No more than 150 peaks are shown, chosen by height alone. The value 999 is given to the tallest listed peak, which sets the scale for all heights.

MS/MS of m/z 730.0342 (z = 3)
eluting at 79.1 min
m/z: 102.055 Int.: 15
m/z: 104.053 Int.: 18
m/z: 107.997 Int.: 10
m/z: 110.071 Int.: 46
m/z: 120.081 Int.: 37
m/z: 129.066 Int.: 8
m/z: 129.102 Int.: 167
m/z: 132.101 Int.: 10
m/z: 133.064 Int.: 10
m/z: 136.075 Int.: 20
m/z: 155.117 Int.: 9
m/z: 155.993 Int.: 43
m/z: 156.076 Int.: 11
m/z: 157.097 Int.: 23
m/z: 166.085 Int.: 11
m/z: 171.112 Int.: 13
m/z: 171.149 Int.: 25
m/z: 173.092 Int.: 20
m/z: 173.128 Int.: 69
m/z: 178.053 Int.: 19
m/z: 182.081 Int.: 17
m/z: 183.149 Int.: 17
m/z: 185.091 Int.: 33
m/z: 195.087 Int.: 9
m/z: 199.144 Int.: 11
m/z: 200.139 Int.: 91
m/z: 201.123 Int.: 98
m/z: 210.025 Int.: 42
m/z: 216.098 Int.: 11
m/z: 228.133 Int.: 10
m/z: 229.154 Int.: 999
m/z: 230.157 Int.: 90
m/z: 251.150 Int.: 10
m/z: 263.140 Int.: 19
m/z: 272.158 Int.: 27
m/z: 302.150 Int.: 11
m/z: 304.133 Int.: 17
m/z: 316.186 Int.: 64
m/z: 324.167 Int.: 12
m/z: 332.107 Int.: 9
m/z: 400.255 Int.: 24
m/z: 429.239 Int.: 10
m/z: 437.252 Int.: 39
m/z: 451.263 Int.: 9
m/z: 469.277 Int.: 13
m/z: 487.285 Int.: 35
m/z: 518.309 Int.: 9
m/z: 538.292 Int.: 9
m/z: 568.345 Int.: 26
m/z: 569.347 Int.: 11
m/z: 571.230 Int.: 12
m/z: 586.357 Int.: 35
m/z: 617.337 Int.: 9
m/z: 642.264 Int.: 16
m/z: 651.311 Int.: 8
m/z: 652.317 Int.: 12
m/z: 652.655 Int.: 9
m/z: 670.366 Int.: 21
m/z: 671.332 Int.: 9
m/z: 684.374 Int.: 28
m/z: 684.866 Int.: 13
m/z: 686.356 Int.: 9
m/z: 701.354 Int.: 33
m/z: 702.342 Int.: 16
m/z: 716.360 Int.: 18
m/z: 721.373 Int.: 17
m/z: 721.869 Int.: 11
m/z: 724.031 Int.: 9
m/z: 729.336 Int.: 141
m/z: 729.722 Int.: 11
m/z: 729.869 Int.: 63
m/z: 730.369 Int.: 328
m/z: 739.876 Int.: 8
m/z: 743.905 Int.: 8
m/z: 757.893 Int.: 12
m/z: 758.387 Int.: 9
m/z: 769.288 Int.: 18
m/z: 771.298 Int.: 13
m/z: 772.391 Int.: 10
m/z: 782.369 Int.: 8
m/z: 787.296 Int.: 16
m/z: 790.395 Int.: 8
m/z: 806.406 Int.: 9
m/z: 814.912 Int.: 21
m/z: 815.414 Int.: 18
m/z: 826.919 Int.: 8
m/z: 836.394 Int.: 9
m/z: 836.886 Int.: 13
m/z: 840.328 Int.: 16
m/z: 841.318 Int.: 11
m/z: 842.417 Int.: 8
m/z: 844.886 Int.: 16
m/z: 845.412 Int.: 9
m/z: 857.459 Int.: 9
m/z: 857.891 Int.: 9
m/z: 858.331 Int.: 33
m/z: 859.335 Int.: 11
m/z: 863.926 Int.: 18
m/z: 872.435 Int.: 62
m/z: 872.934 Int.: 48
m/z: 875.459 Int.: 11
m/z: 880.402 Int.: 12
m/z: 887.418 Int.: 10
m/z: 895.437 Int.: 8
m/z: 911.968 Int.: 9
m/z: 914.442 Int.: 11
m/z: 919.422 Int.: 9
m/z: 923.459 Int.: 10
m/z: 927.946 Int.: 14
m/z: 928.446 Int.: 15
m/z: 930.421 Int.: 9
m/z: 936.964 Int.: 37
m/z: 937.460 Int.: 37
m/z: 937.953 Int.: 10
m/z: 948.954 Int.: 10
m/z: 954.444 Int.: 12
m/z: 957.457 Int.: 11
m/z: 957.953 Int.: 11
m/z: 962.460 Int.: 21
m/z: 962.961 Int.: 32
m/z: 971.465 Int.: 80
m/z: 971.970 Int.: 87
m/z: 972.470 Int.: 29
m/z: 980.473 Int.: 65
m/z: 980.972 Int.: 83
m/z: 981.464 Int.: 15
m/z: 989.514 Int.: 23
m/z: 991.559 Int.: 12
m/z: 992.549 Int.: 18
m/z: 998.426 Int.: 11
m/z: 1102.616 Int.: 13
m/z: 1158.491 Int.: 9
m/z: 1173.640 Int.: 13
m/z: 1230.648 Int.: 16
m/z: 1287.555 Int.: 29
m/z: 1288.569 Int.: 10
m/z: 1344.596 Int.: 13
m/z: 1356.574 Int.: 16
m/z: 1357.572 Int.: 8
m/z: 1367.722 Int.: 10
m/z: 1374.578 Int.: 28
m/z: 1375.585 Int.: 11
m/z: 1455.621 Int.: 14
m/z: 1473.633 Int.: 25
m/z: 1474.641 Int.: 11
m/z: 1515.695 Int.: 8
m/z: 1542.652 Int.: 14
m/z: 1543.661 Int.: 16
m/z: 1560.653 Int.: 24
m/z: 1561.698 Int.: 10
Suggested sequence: SLAKSVSTTNIAGHFNDESPL
Estimated confidence: confident, 99%
PTMs: none | Formula: C94H150N26O34 | Calculated mass: 2187.0808 Da | Bond coverage: 17 of 20 | Organism: Homo sapiens | Neutral mass: 2187.081 Da | Residues whose order the peaks leave open: S1-L2, T8-N10
Peak labels: 102.055 (imm. E); 110.071 (imm. H); 120.081 (imm. F); 129.066 (int AG); 132.101 (y(1)); 157.097 (int SP-CO); 173.128 (a(2)); 185.091 (int SP); 195.087 (int GH); 200.139 (int AK); 201.123 (b(2)); 216.098 (int TN); 228.133 (int NI); 229.154 (y(2)); 230.157 (y(2) isotope); 272.158 (b(3)); 316.186 (y(3)); 332.107 (int DES); 400.255 (b(4)); 429.239 (b(9)-H2O++); 469.277 (b(5)-H2O); 487.285 (b(5)); 568.345 (b(6)-H2O); 569.347 (b(6)-H2O isotope); 586.357 (b(6)); 684.374 (b(14)++); 724.031 (precursor-H2O+++); 757.893 (b(15)++); 806.406 (b(16)-NH3++); 814.912 (b(16)++); 815.414 (b(16)++ isotope); 842.417 (y(16)-H2O++); 857.459 (b(9)-H2O); 863.926 (b(17)-NH3++); 872.435 (b(17)++); 872.934 (b(17)++ isotope); 927.946 (b(18)-H2O++); 928.446 (b(18)-H2O++ isotope); 936.964 (b(18)++); 937.460 (b(18)++ isotope); 937.953 (b(18)++ 2nd isotope); 971.465 (b(19)-H2O++); 971.970 (b(19)-H2O++ isotope); 972.470 (b(19)-H2O++ 2nd isotope); 980.473 (b(19)++); 980.972 (b(19)++ isotope); 989.514 (b(10)); 998.426 (y(9)-NH3); 1102.616 (b(11)); 1173.640 (b(12)); 1230.648 (b(13)); 1367.722 (b(14)); 1515.695 (y(14))

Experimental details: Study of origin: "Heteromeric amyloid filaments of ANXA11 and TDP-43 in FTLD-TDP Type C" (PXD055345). Biological source: Homo sapiens. Sample conditions: material: prefrontal cortex, sarkosyl-insoluble filament extract; clinical group: FTLD-TDP type C; extract: sarkosyl-insoluble, chymotrypsin digest; fraction: 4. Cleavage enzyme: chymotrypsin. MS/MS on Q Exactive Plus, fragmentation by HCD.